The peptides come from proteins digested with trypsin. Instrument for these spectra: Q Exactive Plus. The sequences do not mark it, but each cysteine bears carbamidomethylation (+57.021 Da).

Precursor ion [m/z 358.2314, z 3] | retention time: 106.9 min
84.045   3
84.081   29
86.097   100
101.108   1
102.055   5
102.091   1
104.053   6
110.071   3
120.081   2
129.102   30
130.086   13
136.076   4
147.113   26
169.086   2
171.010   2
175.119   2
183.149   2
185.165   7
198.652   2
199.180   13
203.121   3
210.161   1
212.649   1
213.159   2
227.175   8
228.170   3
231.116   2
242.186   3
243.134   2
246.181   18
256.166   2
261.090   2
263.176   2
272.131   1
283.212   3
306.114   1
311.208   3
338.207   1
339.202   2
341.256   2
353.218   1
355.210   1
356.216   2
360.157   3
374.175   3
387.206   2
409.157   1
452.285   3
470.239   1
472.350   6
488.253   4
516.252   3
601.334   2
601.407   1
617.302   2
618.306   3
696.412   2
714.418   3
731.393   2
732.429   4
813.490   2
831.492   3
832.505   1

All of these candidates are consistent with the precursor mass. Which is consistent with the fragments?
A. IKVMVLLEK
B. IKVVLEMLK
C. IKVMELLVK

The peptide is IKVMELLVK (C). The b and y ion matches total 5 for A, 6 for B and 9 for C.

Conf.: confident, 99%
Ion assignments: 84.045 -> E-H2O immonium, 84.081 -> K-NH3 immonium, 86.097 -> L/I immonium, 101.108 -> K immonium, 102.055 -> E immonium, 104.053 -> M immonium, 129.102 -> y1-H2O, 130.086 -> y1-NH3, 147.113 -> y1, 185.165 -> int. LV-CO, 199.180 -> int. LL-CO, 203.121 -> int. VM-CO, 213.159 -> int. LV, 227.175 -> int. LL, 228.170 -> y2-H2O, 231.116 -> int. VM, 242.186 -> b2, 243.134 -> int. EL, 246.181 -> y2, 261.090 -> int. ME, 338.207 -> int. ELL-H2O, 341.256 -> b3, 356.216 -> int. ELL, 360.157 -> int. VME, 374.175 -> int. MEL, 472.350 -> y4, 488.253 -> int. KVME, 601.334 -> b5, 696.412 -> b6-H2O, 714.418 -> b6, 732.429 -> y6, 813.490 -> y7-H2O, 831.492 -> y7